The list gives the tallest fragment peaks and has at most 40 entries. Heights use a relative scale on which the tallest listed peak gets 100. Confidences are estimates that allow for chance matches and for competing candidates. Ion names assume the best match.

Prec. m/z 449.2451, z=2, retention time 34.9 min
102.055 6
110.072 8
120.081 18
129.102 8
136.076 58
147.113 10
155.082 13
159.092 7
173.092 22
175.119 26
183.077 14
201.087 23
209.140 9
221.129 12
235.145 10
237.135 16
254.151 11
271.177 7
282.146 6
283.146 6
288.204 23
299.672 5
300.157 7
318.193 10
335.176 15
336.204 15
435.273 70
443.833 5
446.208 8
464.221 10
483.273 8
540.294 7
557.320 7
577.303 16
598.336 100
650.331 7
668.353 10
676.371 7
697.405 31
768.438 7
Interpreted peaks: 598.336 y4, 435.273 y3, 136.076 imm Y, 697.405 y5, 175.119 y1, 288.204 y2, 201.087 b2, 173.092 a2, 120.081 imm F, 183.077 b2-H2O, 271.177 y2-NH3, 300.157 b3, 768.438 y6, 102.055 a1, 282.146 b3-H2O, 299.672 y4++
Possible sequences:
1. EAVYFLR | high, 99%
Error: +0.0 ppm
Matched intensity: 64%
Bond coverage: 6 of 6
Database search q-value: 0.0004
Precursor neutral mass: 896.476 Da
Order not fixed by the main ion series: none
Probably co-isolated: HVVFGQVIEGMK (3+, m/z 448.58): 147.113 y1, 237.135 b2, 335.176 y3, 336.204 b3, 464.221 y4, 483.273 b4, 540.294 b5, 577.303 y5, 668.353 b6, 676.371 y6

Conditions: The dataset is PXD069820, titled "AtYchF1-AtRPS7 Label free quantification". Sample origin: Arabidopsis thaliana. Conditions of this sample: material: whole seedlings; time: 11 days old. Protease for the digest: trypsin. Note that the data were acquired on Orbitrap Fusion Lumos with HCD fragmentation.